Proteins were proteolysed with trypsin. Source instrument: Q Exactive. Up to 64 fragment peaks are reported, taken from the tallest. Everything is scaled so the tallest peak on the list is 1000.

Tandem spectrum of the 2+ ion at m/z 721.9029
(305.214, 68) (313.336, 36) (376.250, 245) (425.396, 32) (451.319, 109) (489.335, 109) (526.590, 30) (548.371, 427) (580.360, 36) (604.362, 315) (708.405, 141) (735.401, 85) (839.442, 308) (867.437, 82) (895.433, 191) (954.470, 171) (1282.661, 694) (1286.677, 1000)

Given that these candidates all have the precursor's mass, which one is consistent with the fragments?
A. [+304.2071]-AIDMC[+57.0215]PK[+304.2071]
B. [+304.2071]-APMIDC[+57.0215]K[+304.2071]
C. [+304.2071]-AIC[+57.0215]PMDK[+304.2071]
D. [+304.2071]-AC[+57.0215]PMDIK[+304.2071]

Answer: A ([+304.2071]-AIDMC[+57.0215]PK[+304.2071]). Ion types: b and y; matched: 10 for A, 2 for B, 4 for C and 2 for D.

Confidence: near certain, 99%
Fragment annotation: {"451.319": "y1", "548.371": "y2", "708.405": "y3", "839.442": "y4", "954.470": "y5", "376.250": "b1", "489.335": "b2", "604.362": "b3", "735.401": "b4", "895.433": "b5", "867.437": "a5", "305.214": "whole tag"}